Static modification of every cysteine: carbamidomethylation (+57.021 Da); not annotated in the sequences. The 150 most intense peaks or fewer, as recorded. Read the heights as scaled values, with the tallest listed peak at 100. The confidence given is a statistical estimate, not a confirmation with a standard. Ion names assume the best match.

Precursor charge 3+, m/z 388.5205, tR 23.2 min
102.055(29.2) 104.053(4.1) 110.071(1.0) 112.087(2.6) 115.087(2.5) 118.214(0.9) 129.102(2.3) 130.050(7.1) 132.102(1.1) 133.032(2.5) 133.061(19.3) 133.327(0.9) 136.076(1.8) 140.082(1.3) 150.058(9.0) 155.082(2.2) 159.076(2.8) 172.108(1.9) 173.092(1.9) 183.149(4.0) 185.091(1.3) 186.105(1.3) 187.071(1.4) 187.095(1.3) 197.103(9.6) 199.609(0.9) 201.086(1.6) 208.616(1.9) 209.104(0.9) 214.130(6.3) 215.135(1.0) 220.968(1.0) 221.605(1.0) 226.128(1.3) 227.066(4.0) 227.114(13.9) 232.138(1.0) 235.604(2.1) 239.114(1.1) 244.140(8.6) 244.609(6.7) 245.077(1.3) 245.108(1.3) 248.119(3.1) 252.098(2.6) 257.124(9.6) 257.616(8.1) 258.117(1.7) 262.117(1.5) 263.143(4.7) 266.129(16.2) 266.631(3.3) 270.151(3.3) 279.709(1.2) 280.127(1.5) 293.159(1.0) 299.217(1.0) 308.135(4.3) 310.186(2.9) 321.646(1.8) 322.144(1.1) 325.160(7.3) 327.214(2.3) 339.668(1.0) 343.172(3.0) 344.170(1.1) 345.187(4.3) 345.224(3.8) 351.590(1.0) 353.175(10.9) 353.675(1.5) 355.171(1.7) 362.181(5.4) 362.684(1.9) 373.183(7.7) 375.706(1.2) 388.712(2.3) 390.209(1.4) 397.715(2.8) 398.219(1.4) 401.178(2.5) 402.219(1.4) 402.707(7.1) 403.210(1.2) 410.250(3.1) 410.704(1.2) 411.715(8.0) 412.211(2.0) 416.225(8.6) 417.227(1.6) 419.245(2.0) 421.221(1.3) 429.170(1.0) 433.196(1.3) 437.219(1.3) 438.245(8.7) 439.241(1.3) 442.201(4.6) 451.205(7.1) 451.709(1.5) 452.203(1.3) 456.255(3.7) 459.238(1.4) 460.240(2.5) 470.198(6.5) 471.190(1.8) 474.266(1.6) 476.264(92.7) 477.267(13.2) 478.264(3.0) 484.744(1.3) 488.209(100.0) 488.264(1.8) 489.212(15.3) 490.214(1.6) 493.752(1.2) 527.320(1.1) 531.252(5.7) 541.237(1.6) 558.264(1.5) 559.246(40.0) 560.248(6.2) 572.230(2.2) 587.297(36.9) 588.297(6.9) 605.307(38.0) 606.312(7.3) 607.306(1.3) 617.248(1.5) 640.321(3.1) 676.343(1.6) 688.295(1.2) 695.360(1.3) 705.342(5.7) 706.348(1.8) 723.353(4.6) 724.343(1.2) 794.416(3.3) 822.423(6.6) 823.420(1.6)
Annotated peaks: 150.06 y(1), 263.14 y(2), 419.25 y(3), 476.26 y(4), 605.31 y(5), 676.34 y(6), 244.14 b(2), 373.18 b(3), 187.10 b(3)^2, 488.21 b(4), 244.61 b(4)^2, 559.25 b(5), 280.13 b(5)^2, 688.30 b(6), 451.21 b(8)^2, 402.22 y(3)-NH3, 459.24 y(4)-NH3, 587.30 y(5)-H2O, 226.13 b(2)-H2O, 227.11 b(2)-NH3, 355.17 b(3)-H2O, 470.20 b(4)-H2O, 235.60 b(4)-H2O^2, 541.24 b(5)-H2O, 442.20 b(8)-H2O^2, 345.19 a(3), 531.25 a(5), 159.08 internal DA-CO, 173.09 internal AE-CO, 187.07 internal DA, 201.09 internal AE, 214.13 internal GR, 227.07 internal ED-H2O, 245.08 internal ED, 325.16 internal EGR-H2O, 327.21 internal GRL, 343.17 internal EGR, 401.18 internal RED, 456.26 internal EGRL, 102.06 immonium E, 104.05 immonium M, 112.09 immonium R-NH3, 215.14 internal GR M+1, 245.11 b(4)^2 M+1, 451.71 b(8)^2 M+1, 477.27 y(4) M+1, 489.21 b(4) M+1, 490.21 b(4) M+2, 560.25 b(5) M+1, 588.30 y(5)-H2O M+1, 606.31 y(5) M+1
ID: SREDAEGRLM (99%)
Modified residues: none
Precursor mass error: -0.3 ppm
Cleavages seen: 8 of 9
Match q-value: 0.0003
Protein match: Neurofilament light polypeptide (NEFL, P07196)
Protein positions: 184-193
Taxon: Homo sapiens
Precursor neutral mass: 1162.540 Da
Order taken from the database: S1-R2

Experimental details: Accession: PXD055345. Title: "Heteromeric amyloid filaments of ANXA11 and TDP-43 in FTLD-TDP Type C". Source organism: Homo sapiens. The sample: material: prefrontal cortex, sarkosyl-insoluble filament extract; clinical group: FTLD-TDP type C; extract: sarkosyl-insoluble, chymotrypsin digest; fraction: 1. Enzyme: chymotrypsin. Which instrument and fragmentation? Q Exactive Plus and HCD.